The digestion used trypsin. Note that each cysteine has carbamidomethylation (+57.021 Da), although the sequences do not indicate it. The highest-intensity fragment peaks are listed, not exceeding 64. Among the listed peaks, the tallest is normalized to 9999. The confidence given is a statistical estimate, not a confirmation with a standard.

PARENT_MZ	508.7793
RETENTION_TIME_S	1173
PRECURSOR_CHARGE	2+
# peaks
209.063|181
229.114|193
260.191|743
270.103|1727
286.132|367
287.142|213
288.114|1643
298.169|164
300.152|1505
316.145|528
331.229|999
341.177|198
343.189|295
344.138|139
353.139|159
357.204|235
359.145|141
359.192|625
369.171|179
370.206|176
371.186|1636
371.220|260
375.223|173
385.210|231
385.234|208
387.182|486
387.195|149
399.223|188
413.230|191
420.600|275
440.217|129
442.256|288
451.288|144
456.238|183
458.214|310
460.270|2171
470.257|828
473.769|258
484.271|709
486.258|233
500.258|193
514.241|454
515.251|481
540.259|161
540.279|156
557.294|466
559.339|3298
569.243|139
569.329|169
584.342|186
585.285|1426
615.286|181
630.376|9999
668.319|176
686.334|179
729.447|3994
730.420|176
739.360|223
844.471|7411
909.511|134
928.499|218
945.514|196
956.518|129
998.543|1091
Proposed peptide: ATDVAVEAIK - 99%
Monoisotopic mass: 1015.5550 Da; Precursor mass error: -10.7 ppm; Explained intensity: 77%; Bond coverage: 8 of 9; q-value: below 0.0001; Stretches of unproven order: I9-K10
Peaks accounted for: 229.114 -> int(VE), 260.191 -> y2+, 270.103 -> b3-H2O+, 288.114 -> b3+, 300.152 -> int(AVE), 316.145 -> int(TDV), 331.229 -> y3+, 369.171 -> b4-H2O+, 371.186 -> int(AVEA), 387.182 -> b4+, 440.217 -> b5-H2O+, 442.256 -> y4-H2O+, 458.214 -> b5+, 460.270 -> y4+, 500.258 -> precursor-NH3++, 557.294 -> b6+, 559.339 -> y5+, 630.376 -> y6+, 668.319 -> b7-H2O+, 686.334 -> b7+, 729.447 -> y7+, 739.360 -> b8-H2O+, 844.471 -> y8+, 928.499 -> y9-NH3+, 945.514 -> y9+